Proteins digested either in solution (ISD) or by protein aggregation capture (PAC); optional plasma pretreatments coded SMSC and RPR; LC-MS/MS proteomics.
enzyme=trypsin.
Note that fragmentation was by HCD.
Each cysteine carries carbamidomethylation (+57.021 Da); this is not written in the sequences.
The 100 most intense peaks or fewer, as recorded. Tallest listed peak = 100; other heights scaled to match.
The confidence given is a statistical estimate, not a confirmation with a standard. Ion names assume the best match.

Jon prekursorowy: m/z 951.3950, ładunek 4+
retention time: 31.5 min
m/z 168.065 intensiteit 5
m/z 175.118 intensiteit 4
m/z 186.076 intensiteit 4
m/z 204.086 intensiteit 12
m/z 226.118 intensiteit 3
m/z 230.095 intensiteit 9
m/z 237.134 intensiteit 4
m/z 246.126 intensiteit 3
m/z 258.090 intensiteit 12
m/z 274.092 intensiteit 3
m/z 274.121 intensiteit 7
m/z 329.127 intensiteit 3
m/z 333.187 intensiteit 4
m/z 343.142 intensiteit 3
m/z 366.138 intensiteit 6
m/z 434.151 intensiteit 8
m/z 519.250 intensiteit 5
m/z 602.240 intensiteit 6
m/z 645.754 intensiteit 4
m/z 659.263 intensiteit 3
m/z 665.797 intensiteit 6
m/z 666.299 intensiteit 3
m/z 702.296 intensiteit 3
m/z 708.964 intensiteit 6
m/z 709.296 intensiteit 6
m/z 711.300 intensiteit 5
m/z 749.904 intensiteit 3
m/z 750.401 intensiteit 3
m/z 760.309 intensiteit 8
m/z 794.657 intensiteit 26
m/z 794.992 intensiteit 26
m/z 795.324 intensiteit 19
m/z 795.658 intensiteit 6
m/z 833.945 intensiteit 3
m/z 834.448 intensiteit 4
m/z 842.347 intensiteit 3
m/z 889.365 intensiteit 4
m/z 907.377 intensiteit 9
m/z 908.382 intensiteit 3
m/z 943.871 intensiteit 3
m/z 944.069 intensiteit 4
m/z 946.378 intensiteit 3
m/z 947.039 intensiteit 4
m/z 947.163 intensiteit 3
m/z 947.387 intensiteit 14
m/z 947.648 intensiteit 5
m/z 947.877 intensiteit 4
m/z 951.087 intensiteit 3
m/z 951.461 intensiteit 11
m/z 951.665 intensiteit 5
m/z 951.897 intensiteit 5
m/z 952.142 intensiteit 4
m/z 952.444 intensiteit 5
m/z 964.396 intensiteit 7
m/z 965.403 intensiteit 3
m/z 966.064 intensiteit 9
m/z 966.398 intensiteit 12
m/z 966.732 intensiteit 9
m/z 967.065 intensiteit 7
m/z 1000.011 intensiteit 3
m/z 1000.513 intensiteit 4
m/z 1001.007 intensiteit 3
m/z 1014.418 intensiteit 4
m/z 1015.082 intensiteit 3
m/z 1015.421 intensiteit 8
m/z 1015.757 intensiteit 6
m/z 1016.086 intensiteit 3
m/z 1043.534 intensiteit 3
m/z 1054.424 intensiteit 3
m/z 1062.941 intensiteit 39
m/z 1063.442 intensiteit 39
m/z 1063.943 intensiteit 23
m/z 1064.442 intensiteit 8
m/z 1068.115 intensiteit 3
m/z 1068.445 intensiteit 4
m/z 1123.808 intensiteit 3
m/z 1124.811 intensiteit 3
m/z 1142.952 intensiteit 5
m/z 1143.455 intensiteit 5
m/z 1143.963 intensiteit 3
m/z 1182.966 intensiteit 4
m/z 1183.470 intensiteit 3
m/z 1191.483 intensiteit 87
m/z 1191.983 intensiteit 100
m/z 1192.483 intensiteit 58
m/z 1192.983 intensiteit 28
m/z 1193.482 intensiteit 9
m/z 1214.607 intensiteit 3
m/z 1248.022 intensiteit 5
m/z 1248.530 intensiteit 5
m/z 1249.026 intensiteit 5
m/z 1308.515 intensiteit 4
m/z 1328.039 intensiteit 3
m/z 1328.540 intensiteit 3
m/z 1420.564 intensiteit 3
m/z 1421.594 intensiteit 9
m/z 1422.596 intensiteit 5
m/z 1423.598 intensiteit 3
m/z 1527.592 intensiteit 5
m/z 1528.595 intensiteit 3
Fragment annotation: 175.118 y1, 333.187 y3, 519.250 y5, 1527.592 y14, 842.347 y15 2+, 1014.418 y19 2+, 1062.941 y20 2+, 708.964 y20 3+, 1142.952 y21 2+, 1191.483 y22 2+, 794.657 y22 3+, 1248.022 y23 2+, 1328.039 y24 2+, 966.064 y27 3+, 1015.082 y28 3+, 1123.808 y32 3+, 274.121 b2, 434.151 b3, 602.240 b5, 659.263 b6, 760.309 b7, 907.377 b8, 964.396 b9, 1308.515 b12, 1421.594 b13, 1054.424 y20-NH3 2+, 1182.966 y22-NH3 2+, 889.365 b8-H2O, 246.126 a2, 226.118 internal PAG, 230.095 internal CP-CO, 258.090 internal CP, 329.127 internal CPA, 709.296 y20 3+ isotope, 794.992 y22 3+ isotope, 795.324 y22 3+ 2nd isotope, 795.658 y22 3+ 3rd isotope, 908.382 b8 isotope, 965.403 b9 isotope, 966.398 y27 3+ isotope, 966.732 y27 3+ 2nd isotope, 967.065 y27 3+ 3rd isotope, 1015.421 y28 3+ isotope, 1015.757 y28 3+ 2nd isotope, 1016.086 y28 3+ 3rd isotope, 1063.442 y20 2+ isotope, 1063.943 y20 2+ 2nd isotope, 1064.442 y20 2+ 3rd isotope, 1143.455 y21 2+ isotope, 1143.963 y21 2+ 2nd isotope, 1183.470 y22-NH3 2+ isotope, 1191.983 y22 2+ isotope, 1192.483 y22 2+ 2nd isotope, 1192.983 y22 2+ 3rd isotope, 1248.530 y23 2+ isotope, 1249.026 y23 2+ 2nd isotope, 1328.540 y24 2+ isotope, 1422.596 b13 isotope, 1423.598 b13 2nd isotope, 1528.595 y14 isotope
Ranked matches:
#1 LCCPAGTFGPSCLPCPGGTERPCGGYGQCEGEGTR: 99%
Mass error: -0.3 ppm
Backbone bonds with an ion: 18 of 34
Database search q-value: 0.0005
Precursor neutral mass: 3801.551 Da